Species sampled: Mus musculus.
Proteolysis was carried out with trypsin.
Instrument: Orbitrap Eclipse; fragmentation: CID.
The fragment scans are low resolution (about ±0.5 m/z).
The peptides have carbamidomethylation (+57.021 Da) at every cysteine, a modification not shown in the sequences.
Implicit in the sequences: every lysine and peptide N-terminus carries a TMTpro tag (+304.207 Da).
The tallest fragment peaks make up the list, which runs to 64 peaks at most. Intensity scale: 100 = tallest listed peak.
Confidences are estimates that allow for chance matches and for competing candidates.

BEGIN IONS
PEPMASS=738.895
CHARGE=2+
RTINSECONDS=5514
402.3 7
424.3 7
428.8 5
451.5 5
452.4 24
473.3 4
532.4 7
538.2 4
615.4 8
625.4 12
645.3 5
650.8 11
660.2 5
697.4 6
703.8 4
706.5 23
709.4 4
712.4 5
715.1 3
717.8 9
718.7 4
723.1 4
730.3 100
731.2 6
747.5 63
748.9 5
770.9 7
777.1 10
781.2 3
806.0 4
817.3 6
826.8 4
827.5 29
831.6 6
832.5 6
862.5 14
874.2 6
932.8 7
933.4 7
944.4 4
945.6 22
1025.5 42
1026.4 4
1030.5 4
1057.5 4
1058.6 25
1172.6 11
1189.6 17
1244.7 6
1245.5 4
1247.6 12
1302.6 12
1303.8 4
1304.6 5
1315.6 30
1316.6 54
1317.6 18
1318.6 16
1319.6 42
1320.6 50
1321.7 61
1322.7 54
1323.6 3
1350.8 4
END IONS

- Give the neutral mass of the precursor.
  Neutral mass = 2 × (m/z − 1.00728) = 1475.775 Da.

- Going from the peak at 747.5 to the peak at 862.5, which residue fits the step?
  Peak-to-peak difference 115.0; matches aspartate (D), residue mass 115.0.

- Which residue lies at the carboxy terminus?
  That is arginine (R).

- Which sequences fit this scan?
  FYDSGAIMLR - 0.99

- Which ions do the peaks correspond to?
  y3-NH3 402.3; a1 424.3; b1 452.4; y4 532.4; b2 615.4; b3-H2O 712.4; y7 747.5; b4 817.3; y8 862.5; b6 945.6; y9 1025.5; y9 isotope 1026.4; a7 1030.5; b7 1058.6; b8 1189.6; b9 1302.6; b9 isotope 1303.8

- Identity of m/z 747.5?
  The ion at m/z 747.5 is y7, corresponding to the last 7 residues (SGAIMLR), charge 1+.

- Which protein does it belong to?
  RUN domain-containing protein 3A (Rundc3a, O08576), residues 155 to 164.